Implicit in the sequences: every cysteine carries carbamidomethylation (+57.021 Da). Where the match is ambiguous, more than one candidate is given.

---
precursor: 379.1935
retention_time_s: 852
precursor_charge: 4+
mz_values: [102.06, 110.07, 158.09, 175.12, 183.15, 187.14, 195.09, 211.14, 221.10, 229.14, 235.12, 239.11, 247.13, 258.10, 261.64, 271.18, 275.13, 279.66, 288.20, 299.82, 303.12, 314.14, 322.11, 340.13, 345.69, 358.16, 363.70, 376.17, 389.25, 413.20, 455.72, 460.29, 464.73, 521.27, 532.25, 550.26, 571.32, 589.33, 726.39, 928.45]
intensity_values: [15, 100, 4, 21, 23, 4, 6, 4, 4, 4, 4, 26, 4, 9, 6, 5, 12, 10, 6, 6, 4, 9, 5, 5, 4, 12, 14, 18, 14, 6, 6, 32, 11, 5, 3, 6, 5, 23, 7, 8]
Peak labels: y1 +R at 175.12, y2 +L at 288.20, y3 +T at 389.25, y4 +A at 460.29, y5 +E at 589.33, y6 +H at 726.39, y6 2+ at 363.70, y8 +SD at 928.45, y8 2+ at 464.73, y9 2+ +I at 521.27, b2 +TH at 239.11, b3 +H at 376.17, y1-NH3 at 158.09, y2-NH3 at 271.18, y5-H2O at 571.32, y8-H2O 2+ at 455.72, b2-H2O at 221.10, b3-H2O at 358.16, int. PI-CO at 183.15, int. PI at 211.14, int. HP at 235.12, int. HH-CO at 247.13, int. HH at 275.13, int. SDH-H2O at 322.11, int. SDH at 340.13, int. PISD at 413.20, int. PISDH at 550.26, immonium E at 102.06, immonium H at 110.07
Call: THHPISDHEATLR (prob. 0.50); THHPLSDHEATLR (prob. 0.50)
Leucine and isoleucine cannot be told apart here.
Precursor neutral mass: 1512.745 Da

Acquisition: Source organism: Homo sapiens. Recorded for this sample: strain: EBV-transformed B-lymphoblastoid cell line; material: cells; medium: RPMI with 10% fetal calf serum; extract: HLA-DQ bound peptides, anti-DQ affinity purification and acid elution; method: nano-LC C18, Q Exactive data-dependent acquisition, positive mode. Fragmentation | HCD.